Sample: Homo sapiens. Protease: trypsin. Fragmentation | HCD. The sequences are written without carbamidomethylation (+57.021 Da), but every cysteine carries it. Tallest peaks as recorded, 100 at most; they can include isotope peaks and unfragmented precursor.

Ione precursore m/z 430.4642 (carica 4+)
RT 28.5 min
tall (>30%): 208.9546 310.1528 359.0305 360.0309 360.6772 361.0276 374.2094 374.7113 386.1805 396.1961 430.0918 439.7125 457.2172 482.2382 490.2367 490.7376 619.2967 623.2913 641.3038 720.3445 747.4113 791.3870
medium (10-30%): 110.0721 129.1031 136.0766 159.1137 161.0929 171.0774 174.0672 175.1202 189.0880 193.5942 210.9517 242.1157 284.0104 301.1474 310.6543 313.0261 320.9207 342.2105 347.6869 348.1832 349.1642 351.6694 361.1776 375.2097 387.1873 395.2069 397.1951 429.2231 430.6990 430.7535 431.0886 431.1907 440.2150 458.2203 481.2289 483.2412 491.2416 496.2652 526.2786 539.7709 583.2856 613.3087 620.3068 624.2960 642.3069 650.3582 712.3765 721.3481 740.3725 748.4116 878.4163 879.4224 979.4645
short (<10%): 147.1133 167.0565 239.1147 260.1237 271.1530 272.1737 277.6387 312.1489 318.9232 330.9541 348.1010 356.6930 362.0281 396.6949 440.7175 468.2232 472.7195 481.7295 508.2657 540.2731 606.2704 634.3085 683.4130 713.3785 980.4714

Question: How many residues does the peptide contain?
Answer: It contains 16 residues.

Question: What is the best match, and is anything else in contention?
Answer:
1) DNRAPSVTSATHSGYR (0.99)

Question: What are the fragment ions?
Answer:
mz,ion
110.0721,imm. H
136.0766,imm. Y
161.0929,int(TS-CO)
171.0774,int(TS-H2O)
175.1202,y1
189.0880,int(TS)
193.5942,b3(2+)
239.1147,int(TH)
242.1157,int(TSA-H2O)
260.1237,int(TSA)
271.1530,int(NR)
277.6387,b5(2+)
301.1474,y5-H2O(2+)
310.1528,y5(2+)
310.6543,y5(2+) 13C
312.1489,b6-H2O(2+)
351.6694,y6-H2O(2+)
360.6772,y6(2+)
361.1776,y6(2+) 13C
386.1805,b3
387.1873,b3 13C
395.2069,y3
396.1961,y7(2+)
396.6949,y7(2+) 13C
429.2231,a4
439.7125,y8(2+)
440.2150,y8(2+) 13C
440.7175,y8(2+) 13C2
457.2172,b4
458.2203,b4 13C
481.2289,y9-H2O(2+)
481.7295,y9-H2O(2+) 13C
482.2382,y4
483.2412,y4 13C
490.2367,y9(2+)
490.7376,y9(2+) 13C
491.2416,y9(2+) 13C2
539.7709,y10(2+)
540.2731,y10(2+) 13C
583.2856,y11(2+)
613.3087,a6
619.2967,y5
623.2913,b6-H2O
624.2960,b6-H2O 13C
641.3038,b6
642.3069,b6 13C
712.3765,a7
713.3785,a7 13C
720.3445,y6
721.3481,y6 13C
740.3725,b7
791.3870,y7
878.4163,y8
879.4224,y8 13C
979.4645,y9
980.4714,y9 13C

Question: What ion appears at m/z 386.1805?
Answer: m/z 386.1805 is labelled b3, which refers to the first 3 residues (DNR), charge 1+.